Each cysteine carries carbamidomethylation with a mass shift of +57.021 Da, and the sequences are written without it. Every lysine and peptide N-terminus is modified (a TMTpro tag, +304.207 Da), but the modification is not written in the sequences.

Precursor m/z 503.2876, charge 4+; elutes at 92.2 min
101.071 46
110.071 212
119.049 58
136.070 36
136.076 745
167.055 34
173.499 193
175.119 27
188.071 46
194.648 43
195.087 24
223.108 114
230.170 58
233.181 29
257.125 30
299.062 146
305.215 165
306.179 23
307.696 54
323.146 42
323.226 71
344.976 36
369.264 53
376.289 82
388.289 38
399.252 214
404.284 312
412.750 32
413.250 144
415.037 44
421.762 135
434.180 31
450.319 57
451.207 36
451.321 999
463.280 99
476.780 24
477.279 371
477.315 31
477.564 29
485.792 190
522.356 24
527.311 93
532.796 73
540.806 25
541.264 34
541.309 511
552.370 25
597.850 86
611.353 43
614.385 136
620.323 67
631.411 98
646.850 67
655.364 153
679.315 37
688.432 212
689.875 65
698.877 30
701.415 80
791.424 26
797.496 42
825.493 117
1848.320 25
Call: VVQGHQQLDSYK 99%
Mods: only the fixed ones; Elemental formula: C77[13C]14H146N20[15N]4O26; Intensity explained: 68%; Backbone bonds with an ion: 10 of 11; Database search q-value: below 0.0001; Protein's organism: Mus musculus; Order not shown by the fragments: V2-Q3
Ions assigned: 101.071 -> immonium Q, 110.071 -> immonium H, 136.076 -> immonium Y, 195.087 -> internal-GH, 257.125 -> internal-QQ, 305.215 -> intact tag, 307.696 -> y2++, 323.146 -> internal-QGH, 376.289 -> a1+, 404.284 -> b1+, 413.250 -> b5++, 451.207 -> internal-QGHQ, 451.321 -> y1+, 477.279 -> b6++, 532.796 -> b7-NH3++, 541.309 -> b7++, 597.850 -> b8++, 614.385 -> y2+, 631.411 -> b3+, 646.850 -> b9-NH3++, 655.364 -> b9++, 688.432 -> b4+, 689.875 -> b10-H2O++, 698.877 -> b10++, 701.415 -> y3+, 797.496 -> a5+, 825.493 -> b5+

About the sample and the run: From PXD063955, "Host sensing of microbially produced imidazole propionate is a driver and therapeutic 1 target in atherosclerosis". Sample species: Mus musculus. The protease used was trypsin. Instrument and fragmentation method: Orbitrap Fusion, HCD.